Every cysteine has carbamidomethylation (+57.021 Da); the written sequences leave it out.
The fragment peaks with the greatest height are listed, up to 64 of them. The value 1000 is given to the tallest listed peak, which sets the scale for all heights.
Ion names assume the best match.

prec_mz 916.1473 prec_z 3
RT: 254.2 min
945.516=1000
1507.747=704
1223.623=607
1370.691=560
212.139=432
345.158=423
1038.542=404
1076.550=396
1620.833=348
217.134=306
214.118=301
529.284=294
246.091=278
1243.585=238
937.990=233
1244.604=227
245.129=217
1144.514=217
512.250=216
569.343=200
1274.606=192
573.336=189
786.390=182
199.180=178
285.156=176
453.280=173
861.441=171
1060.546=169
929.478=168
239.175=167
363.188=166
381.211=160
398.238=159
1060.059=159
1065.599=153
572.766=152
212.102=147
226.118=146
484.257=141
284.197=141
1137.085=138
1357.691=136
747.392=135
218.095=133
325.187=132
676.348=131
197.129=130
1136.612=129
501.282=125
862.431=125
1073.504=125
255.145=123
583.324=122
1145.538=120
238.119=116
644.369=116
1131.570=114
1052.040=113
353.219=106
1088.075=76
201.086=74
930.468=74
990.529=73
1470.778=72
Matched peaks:
197.129: internal VP
214.118: internal VN
217.134: internal PF-CO
218.095: internal NM-CO
245.129: internal PF
246.091: internal NM
255.145: internal PR[Deamidated]
284.197: b3
285.156: internal AVN
345.158: internal VNM
381.211: b4-NH3
398.238: b4
501.282: a5
512.250: b5-NH3
529.284: b5
573.336: y5
583.324: internal PGFAPL
644.369: y6
929.478: y16-NH3++
937.990: y16++
945.516: y9
1052.040: b18++
1060.059: y18++
1076.550: y10
1223.623: y11
1370.691: y12
1507.747: y13
1620.833: y14
Sequence: LAVNMVPFPR[Deamidated]LHFFMPGFAPLTSR
Chance of being right: 0.99
Mods: citrullination on R10
Formula: C131H196N32O29S2
Monoisotopic mass: 2745.4287 Da
Matched intensity: 58%
Measured neutral mass: 2745.420 Da
Order not shown by the fragments: L1-V3, P7-F8, P9-R10, P16-F18, P20-R24

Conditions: The sample was sourced from Homo sapiens. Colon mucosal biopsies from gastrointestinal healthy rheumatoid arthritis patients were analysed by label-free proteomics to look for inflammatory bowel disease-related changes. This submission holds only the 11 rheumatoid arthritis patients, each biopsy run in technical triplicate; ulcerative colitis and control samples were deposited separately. Experimental condition: material: colon mucosa biopsy; clinical group: rheumatoid arthritis, gastrointestinal healthy; method: label-free LC-MS/MS, Q Exactive Plus, positive DDA. Digestion of the proteins employed trypsin. Fragmentation method: HCD.